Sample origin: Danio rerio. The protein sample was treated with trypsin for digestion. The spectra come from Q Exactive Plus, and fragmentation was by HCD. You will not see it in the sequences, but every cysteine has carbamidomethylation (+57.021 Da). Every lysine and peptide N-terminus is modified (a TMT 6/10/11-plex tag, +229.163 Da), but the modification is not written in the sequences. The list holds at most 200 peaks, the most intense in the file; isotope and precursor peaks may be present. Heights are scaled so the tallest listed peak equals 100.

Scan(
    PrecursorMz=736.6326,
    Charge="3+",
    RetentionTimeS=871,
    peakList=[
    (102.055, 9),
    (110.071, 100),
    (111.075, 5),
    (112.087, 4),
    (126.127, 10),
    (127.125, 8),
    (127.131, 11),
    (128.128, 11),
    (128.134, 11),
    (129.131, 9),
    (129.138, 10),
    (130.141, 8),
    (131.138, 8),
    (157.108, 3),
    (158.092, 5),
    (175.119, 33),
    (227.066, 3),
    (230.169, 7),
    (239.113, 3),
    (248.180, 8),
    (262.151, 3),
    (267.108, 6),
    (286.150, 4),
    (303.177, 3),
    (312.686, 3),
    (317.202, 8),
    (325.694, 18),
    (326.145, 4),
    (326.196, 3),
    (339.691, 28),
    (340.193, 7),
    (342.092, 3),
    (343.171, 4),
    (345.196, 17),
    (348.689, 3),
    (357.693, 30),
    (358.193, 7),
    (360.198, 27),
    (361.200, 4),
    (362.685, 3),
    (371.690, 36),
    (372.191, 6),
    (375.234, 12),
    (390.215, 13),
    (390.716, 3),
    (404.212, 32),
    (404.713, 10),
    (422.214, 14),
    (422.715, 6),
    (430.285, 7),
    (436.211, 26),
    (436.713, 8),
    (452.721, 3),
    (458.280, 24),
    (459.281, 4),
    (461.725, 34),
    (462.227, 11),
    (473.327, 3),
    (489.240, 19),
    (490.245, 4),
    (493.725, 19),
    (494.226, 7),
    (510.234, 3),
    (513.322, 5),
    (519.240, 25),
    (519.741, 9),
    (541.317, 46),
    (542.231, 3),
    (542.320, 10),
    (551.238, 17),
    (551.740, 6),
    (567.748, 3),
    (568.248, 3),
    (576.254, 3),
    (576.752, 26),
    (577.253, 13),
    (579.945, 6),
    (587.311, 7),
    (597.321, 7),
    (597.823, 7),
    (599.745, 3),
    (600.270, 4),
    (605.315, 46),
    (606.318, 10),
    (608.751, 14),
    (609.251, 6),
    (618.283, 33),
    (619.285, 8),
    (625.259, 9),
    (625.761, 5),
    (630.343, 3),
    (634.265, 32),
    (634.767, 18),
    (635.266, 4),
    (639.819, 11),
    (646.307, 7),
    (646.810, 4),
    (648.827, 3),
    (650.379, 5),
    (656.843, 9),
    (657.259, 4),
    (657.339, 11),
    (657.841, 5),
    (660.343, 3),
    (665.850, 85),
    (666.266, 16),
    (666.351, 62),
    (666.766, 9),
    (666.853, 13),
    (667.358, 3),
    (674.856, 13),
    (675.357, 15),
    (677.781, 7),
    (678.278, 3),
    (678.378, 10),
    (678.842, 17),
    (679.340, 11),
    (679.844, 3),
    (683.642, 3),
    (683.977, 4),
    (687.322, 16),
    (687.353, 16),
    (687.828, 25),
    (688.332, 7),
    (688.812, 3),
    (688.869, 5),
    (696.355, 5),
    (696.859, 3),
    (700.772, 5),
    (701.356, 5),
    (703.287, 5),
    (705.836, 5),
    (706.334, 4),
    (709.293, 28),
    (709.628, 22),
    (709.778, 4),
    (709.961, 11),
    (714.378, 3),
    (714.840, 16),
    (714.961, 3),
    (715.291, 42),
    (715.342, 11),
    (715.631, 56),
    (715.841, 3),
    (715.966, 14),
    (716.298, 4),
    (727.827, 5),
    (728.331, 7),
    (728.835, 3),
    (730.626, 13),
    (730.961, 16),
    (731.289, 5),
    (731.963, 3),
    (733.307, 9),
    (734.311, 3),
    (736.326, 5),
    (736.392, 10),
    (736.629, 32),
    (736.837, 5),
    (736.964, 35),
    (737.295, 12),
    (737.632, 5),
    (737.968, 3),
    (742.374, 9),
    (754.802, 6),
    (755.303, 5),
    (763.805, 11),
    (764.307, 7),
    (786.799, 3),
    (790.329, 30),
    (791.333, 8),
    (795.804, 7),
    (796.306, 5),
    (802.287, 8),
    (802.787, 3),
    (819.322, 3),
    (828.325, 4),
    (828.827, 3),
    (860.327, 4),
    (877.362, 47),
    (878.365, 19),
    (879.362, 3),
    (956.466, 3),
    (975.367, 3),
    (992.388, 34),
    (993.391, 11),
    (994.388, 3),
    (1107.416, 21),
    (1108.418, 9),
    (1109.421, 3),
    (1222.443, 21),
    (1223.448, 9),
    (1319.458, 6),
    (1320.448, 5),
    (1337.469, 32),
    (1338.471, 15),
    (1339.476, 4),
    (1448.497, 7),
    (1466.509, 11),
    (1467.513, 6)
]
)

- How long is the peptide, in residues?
  A total of 17 residues.

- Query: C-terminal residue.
  R, that is, arginine.

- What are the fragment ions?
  {"175.12": "y1 +R", "303.18": "y2 +Q", "360.20": "y3 +G", "489.24": "y4 +E", "618.28": "y5 +E", "733.31": "y6 +D", "790.33": "y7 +G", "877.36": "y8 +S", "992.39": "y9 +D", "1107.42": "y10 +D", "1222.44": "y11 +D", "1337.47": "y12 +D", "1466.51": "y13 +E", "802.29": "y14++ +H", "345.20": "b1 +D", "458.28": "b2 +L", "605.32": "b3 +M[Oxidation]", "742.37": "b4 +H", "371.69": "b4++", "436.21": "b5++ +E", "493.73": "b6++ +D", "551.24": "b7++ +D", "608.75": "b8++ +D", "666.27": "b9++ +D", "709.78": "b10++ +S", "795.80": "b12++ +GD", "860.33": "b13++ +E", "157.11": "y1-H2O", "158.09": "y1-NH3", "286.15": "y2-NH3", "343.17": "y3-NH3", "600.27": "y5-H2O", "975.37": "y9-NH3", "1319.46": "y12-H2O", "1448.50": "y13-H2O", "541.32": "b3-CH4SO", "678.38": "b4-CH4SO", "362.69": "b4-H2O++", "542.23": "b7-H2O++", "599.75": "b8-H2O++", "657.26": "b9-H2O++", "700.77": "b10-H2O++", "786.80": "b12-H2O++", "317.20": "a1", "430.29": "a2", "714.38": "a4", "730.63": "p-H2O+++", "736.63": "p+++", "239.11": "internal HE-CO", "267.11": "internal HE", "102.06": "imm. E", "110.07": "imm. H", "112.09": "imm. R-NH3", "230.17": "cleaved tag", "126.13": "tag reporter", "127.13": "tag reporter", "127.13": "tag reporter", "128.13": "tag reporter", "128.13": "tag reporter", "129.13": "tag reporter", "129.14": "tag reporter", "130.14": "tag reporter", "131.14": "tag reporter", "111.08": "imm. H isotope", "361.20": "y3 isotope", "372.19": "b4++ isotope", "436.71": "b5++ isotope", "459.28": "b2 isotope", "490.25": "y4 isotope", "494.23": "b6++ isotope", "542.32": "b3-CH4SO isotope", "551.74": "b7++ isotope", "606.32": "b3 isotope", "609.25": "b8++ isotope", "619.29": "y5 isotope", "666.77": "b9++ isotope", "730.96": "p-H2O+++ isotope", "731.29": "p-H2O+++ 2nd isotope", "734.31": "y6 isotope", "736.96": "p+++ isotope", "737.30": "p+++ 2nd isotope", "737.63": "p+++ 3rd isotope", "791.33": "y7 isotope", "796.31": "b12++ isotope", "802.79": "y14++ isotope", "878.37": "y8 isotope", "879.36": "y8 2nd isotope", "993.39": "y9 isotope", "994.39": "y9 2nd isotope", "1108.42": "y10 isotope", "1109.42": "y10 2nd isotope", "1223.45": "y11 isotope", "1338.47": "y12 isotope", "1339.48": "y12 2nd isotope", "1467.51": "y13 isotope"}

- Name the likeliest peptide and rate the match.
  DLM[Oxidation]HEDDDDSGDEEGQR
Est. probability: 99%
Alternatives: none close